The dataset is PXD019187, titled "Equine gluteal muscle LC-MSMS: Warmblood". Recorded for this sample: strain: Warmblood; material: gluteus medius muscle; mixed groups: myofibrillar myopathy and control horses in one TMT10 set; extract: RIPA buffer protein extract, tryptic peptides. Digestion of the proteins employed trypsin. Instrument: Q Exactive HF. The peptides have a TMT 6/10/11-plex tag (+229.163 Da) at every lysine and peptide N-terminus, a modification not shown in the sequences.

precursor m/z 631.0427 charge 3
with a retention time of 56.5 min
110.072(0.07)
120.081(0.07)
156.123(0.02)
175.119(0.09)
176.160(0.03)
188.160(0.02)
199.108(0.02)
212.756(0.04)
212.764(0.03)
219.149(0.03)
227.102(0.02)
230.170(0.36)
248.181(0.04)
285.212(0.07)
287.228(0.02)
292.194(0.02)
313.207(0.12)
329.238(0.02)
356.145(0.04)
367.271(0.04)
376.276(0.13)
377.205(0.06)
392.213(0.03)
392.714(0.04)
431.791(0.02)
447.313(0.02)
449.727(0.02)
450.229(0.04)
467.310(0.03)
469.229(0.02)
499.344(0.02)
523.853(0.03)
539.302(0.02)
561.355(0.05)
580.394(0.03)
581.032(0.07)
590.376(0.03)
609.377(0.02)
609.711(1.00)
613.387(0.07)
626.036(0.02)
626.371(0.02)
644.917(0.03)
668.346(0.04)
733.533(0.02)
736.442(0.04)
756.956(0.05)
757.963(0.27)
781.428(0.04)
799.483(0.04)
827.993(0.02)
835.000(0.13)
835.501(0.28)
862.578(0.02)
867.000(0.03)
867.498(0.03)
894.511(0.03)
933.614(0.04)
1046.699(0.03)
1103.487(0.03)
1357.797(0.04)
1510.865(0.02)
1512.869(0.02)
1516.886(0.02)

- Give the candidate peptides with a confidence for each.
  M(+15.99)PEEILAEKK
Probability correct: 0.99

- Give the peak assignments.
  y1 (376.276); y2 (733.533); y2 2+ (367.271); y3 (862.578); y3 2+ (431.791); y4 (933.614); y4 2+ (467.310); y5 (1046.699); y5 2+ (523.853); y6 2+ (580.394); y7 2+ (644.917); y9 2+ (757.963); b1 (377.205); b3-CH4SO (539.302); b4-CH4SO (668.346); b5-CH4SO (781.428); b6-CH4SO (894.511); parent-CH4SO 3+ (609.711); whole tag (230.170)

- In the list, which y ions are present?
  y1, y2, y3, y4, y5, y6, y7 and y9.

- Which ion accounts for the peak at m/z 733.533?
  The ion y2 accounts for m/z 733.533: the last 2 residues (KK), charge 1+.

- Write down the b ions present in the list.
  b1.